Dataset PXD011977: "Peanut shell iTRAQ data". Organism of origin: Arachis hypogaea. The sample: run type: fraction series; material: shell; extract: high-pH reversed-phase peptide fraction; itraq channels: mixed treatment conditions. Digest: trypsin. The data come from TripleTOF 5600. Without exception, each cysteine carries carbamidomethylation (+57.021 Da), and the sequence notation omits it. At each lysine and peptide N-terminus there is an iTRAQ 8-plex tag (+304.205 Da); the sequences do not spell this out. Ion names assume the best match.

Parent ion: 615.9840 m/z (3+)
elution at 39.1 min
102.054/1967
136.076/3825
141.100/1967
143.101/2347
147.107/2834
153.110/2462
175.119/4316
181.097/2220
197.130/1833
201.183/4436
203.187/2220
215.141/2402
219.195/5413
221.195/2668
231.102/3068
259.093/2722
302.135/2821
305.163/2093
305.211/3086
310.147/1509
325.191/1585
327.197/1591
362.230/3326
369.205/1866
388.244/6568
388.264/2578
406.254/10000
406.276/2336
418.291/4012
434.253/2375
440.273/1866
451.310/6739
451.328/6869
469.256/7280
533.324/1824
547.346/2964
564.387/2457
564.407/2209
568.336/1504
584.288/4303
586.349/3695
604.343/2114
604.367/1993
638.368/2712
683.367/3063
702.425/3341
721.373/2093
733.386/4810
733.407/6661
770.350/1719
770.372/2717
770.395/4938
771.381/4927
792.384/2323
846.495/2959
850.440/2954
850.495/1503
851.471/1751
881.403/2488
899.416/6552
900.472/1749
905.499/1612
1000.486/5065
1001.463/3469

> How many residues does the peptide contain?
Peptide length = 13 residues.

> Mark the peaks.
102.054 [E immonium], 175.119 [y1+], 302.135 [int(SVD)], 305.163 [y2-NH3+], 406.254 [b1+], 469.256 [y3+], 584.288 [y4+], 586.349 [b3-H2O+], 604.367 [b3+], 733.407 [b4+], 770.372 [y6+], 846.495 [b5+], 881.403 [y7-H2O+], 899.416 [y7+], 1000.486 [y8+]

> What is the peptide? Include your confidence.
TPTELTESVDFFR [very strong]